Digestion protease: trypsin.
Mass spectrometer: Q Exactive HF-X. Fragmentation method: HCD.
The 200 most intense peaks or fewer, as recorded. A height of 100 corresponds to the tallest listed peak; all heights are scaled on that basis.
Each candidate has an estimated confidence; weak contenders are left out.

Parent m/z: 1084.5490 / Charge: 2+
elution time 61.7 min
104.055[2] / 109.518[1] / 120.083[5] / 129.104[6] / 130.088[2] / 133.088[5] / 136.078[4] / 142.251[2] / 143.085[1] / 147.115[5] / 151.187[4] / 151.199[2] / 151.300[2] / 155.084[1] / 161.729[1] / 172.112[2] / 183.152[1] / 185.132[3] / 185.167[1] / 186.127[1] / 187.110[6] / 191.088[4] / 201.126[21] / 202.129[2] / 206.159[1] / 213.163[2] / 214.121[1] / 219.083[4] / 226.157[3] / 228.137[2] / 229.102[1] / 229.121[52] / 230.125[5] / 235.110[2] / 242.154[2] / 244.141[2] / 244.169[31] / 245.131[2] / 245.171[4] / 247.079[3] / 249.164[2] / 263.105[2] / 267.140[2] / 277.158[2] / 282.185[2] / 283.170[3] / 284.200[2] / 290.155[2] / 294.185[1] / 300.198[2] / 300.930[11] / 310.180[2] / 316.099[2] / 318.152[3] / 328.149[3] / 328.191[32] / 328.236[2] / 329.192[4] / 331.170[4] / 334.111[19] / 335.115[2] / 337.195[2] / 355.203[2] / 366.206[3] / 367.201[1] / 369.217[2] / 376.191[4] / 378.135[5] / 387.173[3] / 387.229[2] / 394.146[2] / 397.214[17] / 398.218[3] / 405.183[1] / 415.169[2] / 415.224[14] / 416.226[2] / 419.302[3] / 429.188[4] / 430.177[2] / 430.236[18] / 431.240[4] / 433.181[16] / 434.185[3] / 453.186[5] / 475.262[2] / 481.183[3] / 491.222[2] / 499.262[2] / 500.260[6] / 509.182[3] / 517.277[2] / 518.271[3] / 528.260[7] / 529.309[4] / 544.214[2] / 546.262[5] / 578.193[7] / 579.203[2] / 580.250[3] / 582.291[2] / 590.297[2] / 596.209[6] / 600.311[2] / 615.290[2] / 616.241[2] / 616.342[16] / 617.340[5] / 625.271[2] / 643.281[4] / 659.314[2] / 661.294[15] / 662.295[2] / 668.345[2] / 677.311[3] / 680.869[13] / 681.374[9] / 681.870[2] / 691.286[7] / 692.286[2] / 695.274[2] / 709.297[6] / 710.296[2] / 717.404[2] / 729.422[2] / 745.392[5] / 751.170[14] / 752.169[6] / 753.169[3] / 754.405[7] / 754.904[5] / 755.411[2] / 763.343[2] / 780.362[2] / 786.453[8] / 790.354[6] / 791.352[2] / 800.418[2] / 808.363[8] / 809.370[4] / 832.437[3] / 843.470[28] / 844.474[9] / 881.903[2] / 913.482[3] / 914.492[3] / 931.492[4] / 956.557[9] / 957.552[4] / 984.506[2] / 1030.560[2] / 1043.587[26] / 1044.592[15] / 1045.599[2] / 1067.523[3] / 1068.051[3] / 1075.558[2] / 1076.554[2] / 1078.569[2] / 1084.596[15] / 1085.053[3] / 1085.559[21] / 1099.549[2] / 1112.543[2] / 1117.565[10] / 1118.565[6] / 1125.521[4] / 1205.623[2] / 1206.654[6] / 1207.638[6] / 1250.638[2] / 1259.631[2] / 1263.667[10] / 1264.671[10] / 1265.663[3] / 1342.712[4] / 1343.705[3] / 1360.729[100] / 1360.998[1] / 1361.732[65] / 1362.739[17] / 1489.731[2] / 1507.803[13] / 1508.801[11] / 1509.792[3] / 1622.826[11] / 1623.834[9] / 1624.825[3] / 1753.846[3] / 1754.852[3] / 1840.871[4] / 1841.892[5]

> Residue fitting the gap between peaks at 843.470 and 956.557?
Gap 113.087: leucine or isoleucine (L/I), residue mass 113.084.

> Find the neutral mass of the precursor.
Multiplying (m/z − 1.00728) by 2 gives a neutral mass of 2167.083 Da.

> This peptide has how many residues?
Number of residues: 21.

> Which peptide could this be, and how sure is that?
- DLVSMDFPGYSIGGLSVGEPK - 0.99

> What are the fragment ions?
147.115 is y1, 244.169 is y2, 430.236 is y4, 529.309 is y5, 616.342 is y6, 729.422 is y7, 786.453 is y8, 843.470 is y9, 956.557 is y10, 1043.587 is y11, 1206.654 is y12, 1263.667 is y13, 1360.729 is y14, 680.869 is y14²⁺, 1507.803 is y15, 754.405 is y15²⁺, 1622.826 is y16, 229.121 is b2, 328.191 is b3, 415.224 is b4, 546.262 is b5, 661.294 is b6, 808.363 is b7, 129.104 is y1-H2O, 130.088 is y1-NH3, 226.157 is y2-H2O, 355.203 is y3-H2O, 1342.712 is y14-H2O, 745.392 is y15-H2O²⁺, 310.180 is b3-H2O, 397.214 is b4-H2O, 528.260 is b5-H2O, 643.281 is b6-H2O, 790.354 is b7-H2O, 201.126 is a2, 300.198 is a3, 387.229 is a4, 518.271 is a5, 155.084 is internal PG, 185.167 is internal LV-CO, 187.110 is internal VS, 191.088 is internal SM-CO, 213.163 is internal LV, 219.083 is internal SM, 228.137 is internal IGG, 235.110 is internal DF-CO, 245.131 is internal FP, 247.079 is internal MD, 263.105 is internal DF, 316.099 is internal SMD-H2O, 318.152 is internal VSM, 334.111 is internal SMD, 394.146 is internal MDF, 405.183 is internal PGYS, 431.240 is internal LVSM, 433.181 is internal VSMD, 481.183 is internal SMDF, 104.055 is imm M, 120.083 is imm F, 136.078 is imm Y, 202.129 is a2 13C, 230.125 is b2 13C, 245.171 is y2 13C, 329.192 is b3 13C, 335.115 is internal SMD 13C, 398.218 is b4-H2O 13C, 416.226 is b4 13C, 434.185 is internal VSMD 13C, 617.340 is y6 13C, 662.295 is b6 13C, 681.374 is y14²⁺ 13C, 681.870 is y14²⁺ 13C2, 754.904 is y15²⁺ 13C, 755.411 is y15²⁺ 13C2, 791.352 is b7-H2O 13C, 809.370 is b7 13C, 844.474 is y9 13C, 957.552 is y10 13C, 1044.592 is y11 13C, 1045.599 is y11 13C2, 1264.671 is y13 13C, 1265.663 is y13 13C2, 1343.705 is y14-H2O 13C, 1361.732 is y14 13C, 1362.739 is y14 13C2, 1508.801 is y15 13C, 1509.792 is y15 13C2, 1623.834 is y16 13C, 1624.825 is y16 13C2

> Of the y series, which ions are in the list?
y1, y2, y4, y5, y6, y7, y8, y9, y10, y11, y12, y13, y14, y15 and y16.

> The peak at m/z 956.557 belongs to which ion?
For m/z 956.557, the assignment is y10: the last 10 residues (IGGLSVGEPK), charge 1+.

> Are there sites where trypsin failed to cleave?
No.

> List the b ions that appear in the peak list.
b2, b3, b4, b5, b6 and b7.